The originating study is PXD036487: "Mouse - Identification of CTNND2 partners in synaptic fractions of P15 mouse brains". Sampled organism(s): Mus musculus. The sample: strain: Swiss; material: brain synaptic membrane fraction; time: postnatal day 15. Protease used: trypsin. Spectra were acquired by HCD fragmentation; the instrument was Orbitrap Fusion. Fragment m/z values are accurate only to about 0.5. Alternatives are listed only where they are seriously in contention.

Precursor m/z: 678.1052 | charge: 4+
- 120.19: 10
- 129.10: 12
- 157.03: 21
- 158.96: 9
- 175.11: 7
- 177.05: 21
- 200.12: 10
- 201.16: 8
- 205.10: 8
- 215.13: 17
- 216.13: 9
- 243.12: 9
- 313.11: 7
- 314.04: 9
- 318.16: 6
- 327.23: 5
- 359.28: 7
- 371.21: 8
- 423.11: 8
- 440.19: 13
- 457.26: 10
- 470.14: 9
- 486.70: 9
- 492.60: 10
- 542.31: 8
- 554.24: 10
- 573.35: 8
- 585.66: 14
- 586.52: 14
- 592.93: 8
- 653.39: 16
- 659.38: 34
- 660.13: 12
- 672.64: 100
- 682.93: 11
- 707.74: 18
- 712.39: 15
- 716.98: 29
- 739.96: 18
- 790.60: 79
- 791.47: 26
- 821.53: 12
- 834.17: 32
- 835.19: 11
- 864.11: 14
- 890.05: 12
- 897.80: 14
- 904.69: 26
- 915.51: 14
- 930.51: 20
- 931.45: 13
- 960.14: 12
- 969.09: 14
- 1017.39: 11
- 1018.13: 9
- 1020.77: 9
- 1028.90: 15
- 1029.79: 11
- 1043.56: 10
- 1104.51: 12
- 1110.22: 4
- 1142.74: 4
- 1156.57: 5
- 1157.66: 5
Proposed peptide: KTLNPVFDQSFDFSVSLPEVQRR
Est. probability: 99%
Modifications: none | Formula: C122H189N33O37 | Theoretical neutral mass: 2708.3922 Da | Precursor error: -0.2 ppm | Share of listed intensity explained: 32% | Backbone bonds with an ion: 10 of 22 | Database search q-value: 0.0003 | Source protein: Extended synaptotagmin-2 (Esyt2, Q3TZZ7) | Species: Mus musculus | Measured neutral mass: 2708.392 Da | Residues the ladder does not order: K1-N4, F7-D8, F13-S14, V15-R22
Ions assigned:
790.60  y13^2
659.38  y11^2
834.17  y14^2
716.98  y12^2
653.39  b6
1028.90  y17^2
915.51  b8
440.19  y11^3 or b4-NH3
1043.56  b9
554.24  b5
457.26  b4
120.19  immonium F
542.31  y9^2
175.11  y1
313.11  y2-H2O
327.23  b6^2